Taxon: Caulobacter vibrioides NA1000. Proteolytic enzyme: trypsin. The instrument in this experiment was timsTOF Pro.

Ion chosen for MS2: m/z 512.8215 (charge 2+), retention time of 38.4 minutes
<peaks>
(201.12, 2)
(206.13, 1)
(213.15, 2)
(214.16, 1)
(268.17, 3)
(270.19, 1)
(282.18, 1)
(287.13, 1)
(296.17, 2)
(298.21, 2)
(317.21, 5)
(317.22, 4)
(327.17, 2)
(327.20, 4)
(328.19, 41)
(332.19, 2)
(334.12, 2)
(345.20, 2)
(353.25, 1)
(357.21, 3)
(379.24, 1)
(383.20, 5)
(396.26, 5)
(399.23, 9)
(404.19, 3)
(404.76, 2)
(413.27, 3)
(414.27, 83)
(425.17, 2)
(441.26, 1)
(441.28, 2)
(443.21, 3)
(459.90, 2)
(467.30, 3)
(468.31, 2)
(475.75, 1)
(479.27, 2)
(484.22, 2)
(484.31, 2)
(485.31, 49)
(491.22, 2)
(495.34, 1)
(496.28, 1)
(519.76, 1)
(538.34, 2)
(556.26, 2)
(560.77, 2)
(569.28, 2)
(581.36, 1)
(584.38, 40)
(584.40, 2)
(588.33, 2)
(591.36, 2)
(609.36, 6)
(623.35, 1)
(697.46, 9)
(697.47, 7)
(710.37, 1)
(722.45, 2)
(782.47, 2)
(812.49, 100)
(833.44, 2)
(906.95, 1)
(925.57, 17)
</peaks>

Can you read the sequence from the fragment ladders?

For precursor m/z 512.8215 and charge 2+: neutral mass 1023.628 Da.

Reading from the C-terminal end, the y series starts at water plus a proton (19.018):
y ion 317.22: +298.20 = a gap, not read here
y ion 414.27: +97.05 = P
y ion 485.31: +71.04 = A
y ion 584.38: +99.07 = V
y ion 697.46: +113.08 = L/I
y ion 812.49: +115.03 = D
y ion 925.57: +113.08 = L/I
Between the last y ion and the whole peptide (MH+): 99.07 = V

Sequence with mass gaps: VLDLVAP[298.20 Da]. Each L may be isoleucine.

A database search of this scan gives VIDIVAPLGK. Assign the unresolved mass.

LGK accounts for the 298.20 gap (calc. 298.200).
The whole peptide comes to 1023.633 Da, against 1023.628 measured.

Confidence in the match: confident
Assignments: 268.17 internal VAP, 282.18 internal APL, 317.22 y3, 328.19 b3, 396.26 y4-H2O, 399.23 internal DIVA, 414.27 y4, 485.31 y5, 584.38 y6, 697.46 y7, 812.49 y8, 925.57 y9